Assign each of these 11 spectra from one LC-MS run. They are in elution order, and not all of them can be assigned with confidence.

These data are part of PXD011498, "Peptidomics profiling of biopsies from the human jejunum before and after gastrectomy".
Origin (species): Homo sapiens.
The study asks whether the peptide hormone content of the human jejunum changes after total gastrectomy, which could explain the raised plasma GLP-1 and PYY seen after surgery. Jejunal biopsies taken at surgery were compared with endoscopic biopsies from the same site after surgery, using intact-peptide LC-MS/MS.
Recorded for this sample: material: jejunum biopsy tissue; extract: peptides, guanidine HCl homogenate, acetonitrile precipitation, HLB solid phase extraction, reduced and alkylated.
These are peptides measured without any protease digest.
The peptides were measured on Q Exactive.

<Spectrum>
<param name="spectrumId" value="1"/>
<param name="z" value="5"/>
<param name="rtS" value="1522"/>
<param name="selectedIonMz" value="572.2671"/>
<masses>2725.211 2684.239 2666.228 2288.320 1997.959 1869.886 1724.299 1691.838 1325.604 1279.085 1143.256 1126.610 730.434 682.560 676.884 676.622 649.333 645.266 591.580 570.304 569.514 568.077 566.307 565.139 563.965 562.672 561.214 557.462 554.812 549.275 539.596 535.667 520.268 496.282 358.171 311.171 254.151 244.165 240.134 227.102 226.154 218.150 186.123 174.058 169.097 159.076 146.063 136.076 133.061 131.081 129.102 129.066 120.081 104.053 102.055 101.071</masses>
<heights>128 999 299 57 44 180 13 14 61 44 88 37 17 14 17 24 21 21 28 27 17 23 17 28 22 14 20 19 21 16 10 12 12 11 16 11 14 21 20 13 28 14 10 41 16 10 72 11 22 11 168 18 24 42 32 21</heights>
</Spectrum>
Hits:
1) [Acetyl]-MQRADSEQPSKRPRC[Carbamidomethyl]DDSPRTPSN 0.60
Peak identities: 101.071: imm(Q), 102.055: imm(E), 104.053: imm(M), 133.061: y(1), 146.063: a(1), 174.058: b(1), 1691.838: b(14)-H2O, 1869.886: b(15), 1997.959: y(17), 2666.228: y(23)-H2O, 2684.239: y(23), 2725.211: b(23)

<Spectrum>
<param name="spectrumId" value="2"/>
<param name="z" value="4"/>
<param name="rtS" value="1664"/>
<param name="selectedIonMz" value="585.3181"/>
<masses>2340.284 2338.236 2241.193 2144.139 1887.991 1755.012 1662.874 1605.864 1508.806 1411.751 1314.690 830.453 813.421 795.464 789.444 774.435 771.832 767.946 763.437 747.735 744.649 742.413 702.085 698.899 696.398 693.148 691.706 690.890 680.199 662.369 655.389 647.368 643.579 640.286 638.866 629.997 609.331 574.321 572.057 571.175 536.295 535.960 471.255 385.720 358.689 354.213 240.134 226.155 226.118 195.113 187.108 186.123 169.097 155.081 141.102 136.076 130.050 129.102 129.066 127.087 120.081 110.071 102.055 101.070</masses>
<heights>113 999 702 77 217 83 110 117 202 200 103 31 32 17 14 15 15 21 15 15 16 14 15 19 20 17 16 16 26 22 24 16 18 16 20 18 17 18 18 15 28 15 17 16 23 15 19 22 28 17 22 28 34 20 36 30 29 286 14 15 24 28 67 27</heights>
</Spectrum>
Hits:
1) PPAGKPQGPPPPPQGGRPPRPAQG 0.90
Peak identities: 101.070: imm(Q), 127.087: internal GP-CO, 129.066: internal AG, 141.102: internal PA-CO, 155.081: internal GP, 169.097: internal PA, 186.123: internal GK, 195.113: b(2), 226.118: internal PQ, 226.155: internal KP, 354.213: internal KPQ, 358.689: b(8)-NH3²⁺, 471.255: y(14)³⁺, 535.960: y(16)³⁺, 536.295: y(16)³⁺ M+1, 609.331: y(12)²⁺, 629.997: y(19)³⁺, 691.706: y(21)³⁺, 747.735: y(23)³⁺, 813.421: b(9)-NH3, 830.453: b(9), 1314.690: y(13), 1411.751: y(14), 1508.806: y(15), 1605.864: y(16), 1662.874: y(17), 1887.991: y(19), 2144.139: y(22), 2241.193: y(23), 2338.236: parent

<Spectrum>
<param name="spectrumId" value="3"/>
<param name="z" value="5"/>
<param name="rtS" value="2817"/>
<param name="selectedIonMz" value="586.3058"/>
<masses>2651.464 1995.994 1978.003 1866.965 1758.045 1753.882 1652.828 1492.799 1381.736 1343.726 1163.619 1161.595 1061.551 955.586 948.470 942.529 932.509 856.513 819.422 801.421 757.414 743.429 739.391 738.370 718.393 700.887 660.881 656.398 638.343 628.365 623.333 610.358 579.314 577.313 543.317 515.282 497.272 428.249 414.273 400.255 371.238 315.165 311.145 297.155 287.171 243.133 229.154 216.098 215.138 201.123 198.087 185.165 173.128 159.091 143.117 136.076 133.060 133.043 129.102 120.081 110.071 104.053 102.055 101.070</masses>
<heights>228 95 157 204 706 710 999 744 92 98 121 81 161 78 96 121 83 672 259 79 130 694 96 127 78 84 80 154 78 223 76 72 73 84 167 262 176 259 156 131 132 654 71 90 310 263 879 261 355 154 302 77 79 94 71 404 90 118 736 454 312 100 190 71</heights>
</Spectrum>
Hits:
1) IEGDKLYLELTC[Carbamidomethyl]GDQVC[Carbamidomethyl]RQVFKKK 0.90
Peak identities: 101.070: imm(Q), 102.055: imm(E), 120.081: imm(F), 129.102: y(1)-H2O, 133.043: imm(C(cam)), 136.076: imm(Y), 215.138: a(2), 243.133: b(2), 638.343: b(11)²⁺, 660.881: y(10)²⁺, 718.393: y(11)²⁺, 819.422: b(7), 932.509: b(8), 1061.551: b(9), 1492.799: y(12), 1652.828: y(13), 1753.882: y(14), 1866.965: y(15), 1978.003: y(16)-H2O, 1995.994: y(16)

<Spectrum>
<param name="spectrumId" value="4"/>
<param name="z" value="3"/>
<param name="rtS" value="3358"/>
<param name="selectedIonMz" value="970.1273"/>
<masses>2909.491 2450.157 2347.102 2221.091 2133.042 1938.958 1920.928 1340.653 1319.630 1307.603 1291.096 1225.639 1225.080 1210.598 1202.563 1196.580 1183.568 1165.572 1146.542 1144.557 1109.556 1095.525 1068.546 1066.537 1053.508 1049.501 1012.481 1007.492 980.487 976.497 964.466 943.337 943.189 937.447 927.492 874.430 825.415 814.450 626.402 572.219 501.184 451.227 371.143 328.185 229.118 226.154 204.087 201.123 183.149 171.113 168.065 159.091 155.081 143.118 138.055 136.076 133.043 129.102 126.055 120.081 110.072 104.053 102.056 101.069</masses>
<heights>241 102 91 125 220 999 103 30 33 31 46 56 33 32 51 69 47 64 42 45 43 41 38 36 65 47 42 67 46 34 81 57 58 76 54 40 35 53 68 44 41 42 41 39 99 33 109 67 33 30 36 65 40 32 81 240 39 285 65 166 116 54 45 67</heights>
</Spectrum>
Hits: none found

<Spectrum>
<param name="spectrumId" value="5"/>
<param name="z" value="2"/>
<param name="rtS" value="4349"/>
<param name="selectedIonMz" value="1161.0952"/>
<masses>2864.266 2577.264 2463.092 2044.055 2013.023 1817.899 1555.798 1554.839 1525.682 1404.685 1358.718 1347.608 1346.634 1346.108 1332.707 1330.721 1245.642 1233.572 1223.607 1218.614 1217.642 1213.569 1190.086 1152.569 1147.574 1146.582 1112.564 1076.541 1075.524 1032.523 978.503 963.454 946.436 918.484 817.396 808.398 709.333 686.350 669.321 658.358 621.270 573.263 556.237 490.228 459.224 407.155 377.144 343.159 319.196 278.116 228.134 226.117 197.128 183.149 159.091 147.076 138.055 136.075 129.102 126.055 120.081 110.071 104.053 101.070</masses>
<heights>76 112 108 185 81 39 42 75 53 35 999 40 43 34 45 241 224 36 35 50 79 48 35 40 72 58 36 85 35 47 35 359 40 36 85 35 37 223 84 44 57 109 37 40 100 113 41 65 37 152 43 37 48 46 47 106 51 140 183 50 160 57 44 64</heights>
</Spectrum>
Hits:
1) MAYPRISVNNVLPVFDNLMQ 0.90
Peak identities: 101.070: imm(Q), 104.053: imm(M), 120.081: imm(F), 136.075: imm(Y), 147.076: y(1), 197.128: internal PV, 228.134: internal NL, 278.116: y(2), 343.159: internal DNL, 377.144: internal FDN, 459.224: internal PVFD, 490.228: internal FDNL, 573.263: internal PVFDN, 686.350: internal PVFDNL, 918.484: b(8), 946.436: y(8)-NH3, 963.454: y(8), 1032.523: b(9), 1076.541: y(9), 1146.582: b(10), 1152.569: parent-NH3²⁺, 1217.642: a(11), 1245.642: b(11), 1330.721: a(12), 1358.718: b(12), 1554.839: b(14), 2044.055: b(18)

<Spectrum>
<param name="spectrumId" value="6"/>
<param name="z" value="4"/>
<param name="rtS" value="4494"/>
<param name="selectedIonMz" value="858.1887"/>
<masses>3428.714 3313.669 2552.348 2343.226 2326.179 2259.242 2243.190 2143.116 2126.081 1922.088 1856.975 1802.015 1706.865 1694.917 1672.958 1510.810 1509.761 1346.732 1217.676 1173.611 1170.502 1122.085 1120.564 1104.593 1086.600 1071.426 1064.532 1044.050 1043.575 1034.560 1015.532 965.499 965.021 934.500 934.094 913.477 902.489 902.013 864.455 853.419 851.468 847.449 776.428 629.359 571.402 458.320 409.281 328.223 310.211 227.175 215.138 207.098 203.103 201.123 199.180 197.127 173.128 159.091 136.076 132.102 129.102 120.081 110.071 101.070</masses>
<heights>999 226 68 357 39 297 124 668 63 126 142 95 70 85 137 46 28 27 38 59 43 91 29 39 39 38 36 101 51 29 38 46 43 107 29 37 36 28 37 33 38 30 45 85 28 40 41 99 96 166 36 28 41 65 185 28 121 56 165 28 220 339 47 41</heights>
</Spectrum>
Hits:
1) KWPRQYEWFFMKMRIEHIWLQKWY 0.55
Peak identities: 101.070: imm(Q), 110.071: imm(H), 120.081: imm(F), 136.076: imm(Y), 159.091: imm(W), 1064.532: b(15)²⁺, 1120.564: b(16)-NH3²⁺, 1173.611: y(8), 1509.761: y(21)²⁺

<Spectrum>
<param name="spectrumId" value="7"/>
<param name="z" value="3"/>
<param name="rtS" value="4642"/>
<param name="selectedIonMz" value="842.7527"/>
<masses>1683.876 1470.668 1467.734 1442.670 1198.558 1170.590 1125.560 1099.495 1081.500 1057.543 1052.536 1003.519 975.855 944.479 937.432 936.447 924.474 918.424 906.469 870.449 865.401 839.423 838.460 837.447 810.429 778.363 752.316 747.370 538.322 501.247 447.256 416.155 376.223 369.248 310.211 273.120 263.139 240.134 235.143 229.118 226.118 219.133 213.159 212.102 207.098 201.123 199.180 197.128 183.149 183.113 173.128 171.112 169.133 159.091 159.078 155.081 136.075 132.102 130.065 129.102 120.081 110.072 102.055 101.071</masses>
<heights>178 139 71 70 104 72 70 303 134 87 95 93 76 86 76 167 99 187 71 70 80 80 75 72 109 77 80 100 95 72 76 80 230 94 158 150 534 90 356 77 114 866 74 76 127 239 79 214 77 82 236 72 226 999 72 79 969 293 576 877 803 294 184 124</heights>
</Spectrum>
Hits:
1) VYLASDESAYVTGNPVIIDGGWSL 0.99
Peak identities: 102.055: imm(E), 132.102: y(1), 136.075: imm(Y), 159.078: internal AS, 159.091: imm(W), 169.133: internal PV-CO, 197.128: internal PV, 201.123: y(2)-H2O, 212.102: internal NP, 213.159: internal VI, 219.133: y(2), 229.118: internal ID, 235.143: a(2), 263.139: b(2), 273.120: internal TGN, 310.211: internal PVI, 376.223: b(3), 416.155: internal DGGW, 447.256: b(4), 501.247: y(5)-H2O, 538.322: internal PVIID, 747.370: y(7), 778.363: b(7), 865.401: b(8), 918.424: b(9)-H2O, 936.447: b(9), 1081.500: b(10)-H2O, 1099.495: b(10), 1198.558: b(11), 1442.670: a(14), 1470.668: b(14)

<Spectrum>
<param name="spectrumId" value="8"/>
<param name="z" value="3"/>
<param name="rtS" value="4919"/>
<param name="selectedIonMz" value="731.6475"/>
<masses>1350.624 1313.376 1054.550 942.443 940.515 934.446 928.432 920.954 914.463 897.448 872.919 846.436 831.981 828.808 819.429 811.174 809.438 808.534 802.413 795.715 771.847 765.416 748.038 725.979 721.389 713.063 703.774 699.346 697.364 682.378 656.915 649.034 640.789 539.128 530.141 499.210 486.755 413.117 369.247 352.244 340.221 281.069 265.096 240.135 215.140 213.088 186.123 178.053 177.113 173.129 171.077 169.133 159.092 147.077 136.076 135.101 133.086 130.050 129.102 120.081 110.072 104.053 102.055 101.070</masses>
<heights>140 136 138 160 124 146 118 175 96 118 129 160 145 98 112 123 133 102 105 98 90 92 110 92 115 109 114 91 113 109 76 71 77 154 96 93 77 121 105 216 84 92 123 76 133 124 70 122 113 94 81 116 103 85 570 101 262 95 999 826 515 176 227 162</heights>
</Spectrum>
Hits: not identified

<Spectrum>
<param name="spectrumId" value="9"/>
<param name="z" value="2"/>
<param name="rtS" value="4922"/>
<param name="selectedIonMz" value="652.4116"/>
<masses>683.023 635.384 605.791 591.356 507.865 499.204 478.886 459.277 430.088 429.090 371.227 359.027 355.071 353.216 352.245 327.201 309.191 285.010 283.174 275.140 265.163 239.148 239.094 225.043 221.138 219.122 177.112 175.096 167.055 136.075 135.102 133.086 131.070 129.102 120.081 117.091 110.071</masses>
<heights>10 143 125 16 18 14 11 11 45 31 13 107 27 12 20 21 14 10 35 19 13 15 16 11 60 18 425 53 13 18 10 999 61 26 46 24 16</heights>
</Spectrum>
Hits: not identified

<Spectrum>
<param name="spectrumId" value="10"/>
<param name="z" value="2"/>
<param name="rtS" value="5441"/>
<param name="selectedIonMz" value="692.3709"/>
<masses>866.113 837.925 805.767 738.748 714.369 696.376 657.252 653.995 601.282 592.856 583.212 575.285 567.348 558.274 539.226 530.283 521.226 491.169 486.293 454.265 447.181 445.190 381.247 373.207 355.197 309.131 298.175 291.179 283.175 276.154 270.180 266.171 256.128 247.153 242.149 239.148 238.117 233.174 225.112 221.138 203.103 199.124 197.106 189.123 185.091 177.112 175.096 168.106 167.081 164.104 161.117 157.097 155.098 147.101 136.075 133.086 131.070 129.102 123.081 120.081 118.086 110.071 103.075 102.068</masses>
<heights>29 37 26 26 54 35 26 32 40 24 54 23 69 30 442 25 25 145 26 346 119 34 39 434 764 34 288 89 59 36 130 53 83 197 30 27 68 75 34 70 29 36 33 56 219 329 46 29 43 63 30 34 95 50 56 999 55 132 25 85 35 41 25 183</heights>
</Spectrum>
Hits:
1) [Acetyl]-AALGVLESDLPSAV 0.99
Peak identities: 118.086: y(1), 157.097: a(2), 167.081: b(2)-H2O, 185.091: b(2), 189.123: y(2), 238.117: internal PSA-H2O, 242.149: internal ALG, 256.128: internal PSA, 270.180: a(3), 276.154: y(3), 298.175: b(3), 355.197: b(4), 373.207: y(4), 445.190: internal LESD, 454.265: b(5), 486.293: y(5), 567.348: b(6)

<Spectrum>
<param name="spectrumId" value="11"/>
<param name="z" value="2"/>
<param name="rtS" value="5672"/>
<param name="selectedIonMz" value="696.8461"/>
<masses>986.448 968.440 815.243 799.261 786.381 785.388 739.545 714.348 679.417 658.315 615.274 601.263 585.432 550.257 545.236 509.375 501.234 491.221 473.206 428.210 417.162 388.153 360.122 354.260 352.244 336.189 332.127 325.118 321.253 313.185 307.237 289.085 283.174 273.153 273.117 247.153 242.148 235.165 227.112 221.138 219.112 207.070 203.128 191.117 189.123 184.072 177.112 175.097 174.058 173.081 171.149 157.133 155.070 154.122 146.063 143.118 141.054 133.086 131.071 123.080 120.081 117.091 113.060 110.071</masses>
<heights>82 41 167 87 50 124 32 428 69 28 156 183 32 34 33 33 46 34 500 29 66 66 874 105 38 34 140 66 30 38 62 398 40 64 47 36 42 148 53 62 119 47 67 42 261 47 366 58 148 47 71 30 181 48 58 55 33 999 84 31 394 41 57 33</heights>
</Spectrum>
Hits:
1) [Acetyl]-MDALQLANSAFAV 0.99
Peak identities: 120.081: imm(F), 146.063: a(1), 174.058: b(1), 189.123: y(2), 191.117: internal AF-CO, 219.112: internal AF, 242.148: internal LQ, 273.117: internal ANS, 289.085: b(2), 313.185: internal ALQ, 332.127: a(3), 336.189: y(3), 360.122: b(3), 428.210: internal DALQ, 473.206: b(4), 601.263: b(5), 714.348: b(6), 785.388: b(7)